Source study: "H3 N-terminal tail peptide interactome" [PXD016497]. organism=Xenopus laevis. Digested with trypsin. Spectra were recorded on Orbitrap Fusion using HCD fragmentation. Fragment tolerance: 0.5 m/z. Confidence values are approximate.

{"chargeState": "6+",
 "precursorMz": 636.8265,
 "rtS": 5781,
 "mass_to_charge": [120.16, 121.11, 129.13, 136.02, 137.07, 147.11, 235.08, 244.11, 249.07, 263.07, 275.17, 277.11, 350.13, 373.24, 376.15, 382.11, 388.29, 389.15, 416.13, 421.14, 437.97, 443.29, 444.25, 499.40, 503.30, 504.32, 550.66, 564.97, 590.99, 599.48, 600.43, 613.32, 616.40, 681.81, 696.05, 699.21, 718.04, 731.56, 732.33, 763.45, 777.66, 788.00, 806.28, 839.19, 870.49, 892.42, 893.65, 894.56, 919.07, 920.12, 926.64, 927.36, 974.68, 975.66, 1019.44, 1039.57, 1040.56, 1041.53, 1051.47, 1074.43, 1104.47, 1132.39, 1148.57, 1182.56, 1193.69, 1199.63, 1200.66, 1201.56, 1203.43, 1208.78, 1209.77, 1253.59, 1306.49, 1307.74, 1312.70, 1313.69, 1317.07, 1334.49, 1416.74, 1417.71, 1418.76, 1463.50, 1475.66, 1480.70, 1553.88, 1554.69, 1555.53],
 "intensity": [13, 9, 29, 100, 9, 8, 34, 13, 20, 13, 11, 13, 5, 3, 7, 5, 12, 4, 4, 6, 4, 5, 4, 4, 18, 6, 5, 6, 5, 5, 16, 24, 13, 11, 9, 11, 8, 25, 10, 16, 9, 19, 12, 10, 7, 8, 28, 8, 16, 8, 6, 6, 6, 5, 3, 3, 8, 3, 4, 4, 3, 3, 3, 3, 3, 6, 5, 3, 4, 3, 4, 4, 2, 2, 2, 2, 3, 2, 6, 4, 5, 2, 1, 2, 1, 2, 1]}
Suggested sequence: YVDQGGNKRPGAFAIYLEPWHYDVFEFLDLKK
Conf.: confident
Modified residues: none
Formula: C182H259N43O48
Monoisotopic mass: 3814.9148 Da
Bond coverage: 18 of 31
Fragment annotation:
120.16 → imm. F
129.13 → y1-H2O
136.02 → imm. Y
147.11 → y1
235.08 → a2
263.07 → b2
275.17 → y2
350.13 → a3
388.29 → y3
389.15 → y3 13C
503.30 → y4
504.32 → y4 13C
616.40 → y5
696.05 → b13(2+)
731.56 → b14(2+)
763.45 → y6
777.66 → y12(2+)
788.00 → b15(2+)
870.49 → y13(2+)
892.42 → y7
893.65 → b23(3+)
919.07 → y14(2+)
1039.57 → y8
1253.59 → y10
1313.69 → y21-H2O(2+)
1416.74 → y11
1417.71 → y11 13C
1553.88 → y12